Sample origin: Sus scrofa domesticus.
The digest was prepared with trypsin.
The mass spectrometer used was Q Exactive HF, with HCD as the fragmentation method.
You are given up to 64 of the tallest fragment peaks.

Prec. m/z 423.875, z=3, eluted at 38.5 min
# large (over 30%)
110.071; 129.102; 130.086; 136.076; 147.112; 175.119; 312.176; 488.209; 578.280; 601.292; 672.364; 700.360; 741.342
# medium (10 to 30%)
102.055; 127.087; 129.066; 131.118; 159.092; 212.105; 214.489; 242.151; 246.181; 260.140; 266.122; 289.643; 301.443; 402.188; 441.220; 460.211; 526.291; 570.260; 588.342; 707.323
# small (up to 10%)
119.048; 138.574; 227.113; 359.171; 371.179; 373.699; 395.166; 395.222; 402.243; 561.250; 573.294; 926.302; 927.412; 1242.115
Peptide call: LQTWYHEHR
Assignment confidence: near certain, 98%
Modifications: none
Theoretical neutral mass: 1268.6051 Da
Matched intensity: 36%
Cleavages seen: 7 of 8
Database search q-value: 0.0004
Observed mass: 1268.603 Da
Order not shown by the fragments: L1-Q2
Interpreted peaks: {"102.055": "Imm-E", "110.071": "Imm-H", "136.076": "Imm-Y", "159.092": "Imm-W", "175.119": "y1", "212.105": "y3-H2O 2+", "242.151": "b2", "289.643": "y4 2+", "312.176": "y2", "371.179": "y5 2+", "441.220": "y3", "561.250": "y4-NH3", "570.260": "y8-NH3 2+", "578.280": "y4", "741.342": "y5", "927.412": "y6"}